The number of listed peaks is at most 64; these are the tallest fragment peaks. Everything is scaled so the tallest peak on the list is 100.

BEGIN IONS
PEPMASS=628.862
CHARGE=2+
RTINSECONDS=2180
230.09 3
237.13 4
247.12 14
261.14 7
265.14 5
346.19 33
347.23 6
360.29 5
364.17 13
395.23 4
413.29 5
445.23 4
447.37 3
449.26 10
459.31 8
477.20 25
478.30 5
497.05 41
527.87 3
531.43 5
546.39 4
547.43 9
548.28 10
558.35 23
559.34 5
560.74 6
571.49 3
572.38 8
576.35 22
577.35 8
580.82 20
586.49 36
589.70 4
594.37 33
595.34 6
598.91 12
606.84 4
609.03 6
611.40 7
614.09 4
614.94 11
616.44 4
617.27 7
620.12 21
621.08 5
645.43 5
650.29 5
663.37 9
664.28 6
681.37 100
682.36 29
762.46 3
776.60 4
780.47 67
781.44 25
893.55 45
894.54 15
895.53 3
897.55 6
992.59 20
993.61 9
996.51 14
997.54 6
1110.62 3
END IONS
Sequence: YTVLVSPHVNK
How sure: near certain
Elemental formula: C58H93N15O16
Share of listed intensity explained: 76%
Bond coverage: 9 of 10
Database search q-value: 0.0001
Order not shown by the fragments: P7-H8
Peak identities: y2 = 261.14, y3 = 360.29, y5 = 594.37, y6 = 681.37, y7 = 780.47, y8 = 893.55, y8++ = 447.37, y9 = 992.59, y9++ = 497.05, y10++ = 547.43, b2 = 265.14, b3 = 364.17, b4 = 477.20, b5 = 576.35, b6 = 663.37, b8 = 897.55, b9 = 996.51, b10 = 1110.62, y7-H2O = 762.46, b2-H2O = 247.12, b3-H2O = 346.19, b4-H2O = 459.31, b5-H2O = 558.35, b6-H2O = 645.43, a2 = 237.13, a4 = 449.26, prec-H2O++ = 620.12, b4 isotope = 478.30, b5-H2O isotope = 559.34, y5 isotope = 595.34, y6 isotope = 682.36, y7 isotope = 781.44, y8 isotope = 894.54, y9 isotope = 993.61, b9 isotope = 997.54

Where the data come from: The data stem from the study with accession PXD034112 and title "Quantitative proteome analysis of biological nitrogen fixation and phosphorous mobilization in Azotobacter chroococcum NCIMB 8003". The sample: organism: Azotobacter chroococcum; strain: NCIMB 8003; material: cells. Proteins were proteolysed with trypsin. Fragmentation by CID; spectra measured on Orbitrap Fusion. Expect fragment mass errors of up to 0.5 m/z.